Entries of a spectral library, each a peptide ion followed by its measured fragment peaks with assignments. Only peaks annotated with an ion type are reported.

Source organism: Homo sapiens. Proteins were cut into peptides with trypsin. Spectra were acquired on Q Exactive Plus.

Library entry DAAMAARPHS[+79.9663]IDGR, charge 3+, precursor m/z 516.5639
531.283 <999> (y10-98^2)
596.803 <822> (y11-98^2)
632.322 <684> (y12-98^2)
232.140 <535> (y2)
187.071 <514> (b2)
159.076 <435> (a2)
495.764 <248> (y9-98^2)
258.108 <217> (b3)
763.385 <159> (y7-98)
580.271 <96> (y10^2)
460.245 <72> (y4)
235.119 <70> (internal-PH)
203.084 <45> (internal-AM)
430.863 <41> (y11^3)
299.182 <38> (internal-AAR)
645.793 <35> (y11^2)
430.223 <25> (internal-MAAR)
382.194 <20> (y7-98^2)
347.168 <16> (y3)
143.081 <16> (internal-AA)
215.114 <12> (y2-17)
274.121 <12> (internal-AAM)
Confidence: 0.99